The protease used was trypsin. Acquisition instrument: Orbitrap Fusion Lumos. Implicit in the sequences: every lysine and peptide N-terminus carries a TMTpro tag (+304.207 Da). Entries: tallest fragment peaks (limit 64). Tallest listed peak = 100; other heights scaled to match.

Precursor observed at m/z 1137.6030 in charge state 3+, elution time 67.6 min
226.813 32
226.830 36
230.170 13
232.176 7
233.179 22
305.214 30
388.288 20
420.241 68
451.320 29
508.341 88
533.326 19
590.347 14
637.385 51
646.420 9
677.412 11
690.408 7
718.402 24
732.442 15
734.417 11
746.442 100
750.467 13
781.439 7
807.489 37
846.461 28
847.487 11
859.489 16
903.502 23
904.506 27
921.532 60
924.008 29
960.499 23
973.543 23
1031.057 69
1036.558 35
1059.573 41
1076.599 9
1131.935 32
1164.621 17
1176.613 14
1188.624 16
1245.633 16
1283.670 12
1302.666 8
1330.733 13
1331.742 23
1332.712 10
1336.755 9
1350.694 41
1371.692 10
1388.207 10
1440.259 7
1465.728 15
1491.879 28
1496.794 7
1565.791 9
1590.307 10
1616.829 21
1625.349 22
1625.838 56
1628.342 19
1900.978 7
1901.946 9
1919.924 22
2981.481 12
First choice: DLGQQGGVKPEEVDWQDNGLEGK, probability 99%
Mods: only the fixed ones; Calculated mass: 3409.7935 Da; Precursor error: -1.9 ppm; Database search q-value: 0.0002; Neutral mass: 3409.787 Da
Annotated peaks:
intact tag 305.214
b1 420.241
y1 451.320
y2 508.341
b2 533.326
b3 590.347
y3 637.385
int. GGVK 646.420
a4 690.408
b4 718.402
b9^2 746.442
y4 750.467
y5 807.489
b5 846.461
b11^2 859.489
y6-NH3 904.506
y6 921.532
b12^2 924.008
b7 960.499
b13^2 973.543
b14^2 1031.057
y7 1036.558
b8 1059.573
precursor-NH3^3 1131.935
y8 1164.621
y15^2 1176.613
b17^2 1245.633
b18^2 1302.666
y9 1350.694
y10 1465.728
b9 1491.879
y14 1919.924